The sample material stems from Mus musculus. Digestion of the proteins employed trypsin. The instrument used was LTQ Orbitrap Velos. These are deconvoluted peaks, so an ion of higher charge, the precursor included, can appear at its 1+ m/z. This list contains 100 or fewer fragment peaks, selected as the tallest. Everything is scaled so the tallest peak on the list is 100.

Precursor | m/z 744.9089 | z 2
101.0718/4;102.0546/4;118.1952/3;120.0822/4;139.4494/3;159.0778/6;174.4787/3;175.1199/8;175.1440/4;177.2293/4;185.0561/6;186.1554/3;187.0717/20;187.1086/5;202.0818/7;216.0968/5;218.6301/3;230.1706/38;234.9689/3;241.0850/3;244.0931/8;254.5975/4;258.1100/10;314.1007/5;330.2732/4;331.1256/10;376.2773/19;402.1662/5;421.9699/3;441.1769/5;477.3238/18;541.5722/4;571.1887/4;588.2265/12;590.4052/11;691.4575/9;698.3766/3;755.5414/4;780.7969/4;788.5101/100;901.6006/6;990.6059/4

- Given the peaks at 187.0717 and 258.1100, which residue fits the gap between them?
  The distance between the peaks is 71.0383, which fits the residue mass of alanine (A), 71.0371.

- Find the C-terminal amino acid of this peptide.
  Lysine, i.e. K.

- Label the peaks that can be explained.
  y1	376.28
y2	477.32
y3	590.41
y4	691.46
y5	788.51
y6	901.60
b2	187.07
b3	258.11
b6	588.23
b5-H2O	441.18
a2	159.08
internal-SN	202.08
internal-NE-CO	216.10
internal-NE	244.09
internal-SNE	331.13
internal-ASNE	402.17
Imm-E	102.05
whole tag	230.17

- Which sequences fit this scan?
  DAASNEIPTLTK(+229.16)
How sure: firm
Could also be: none found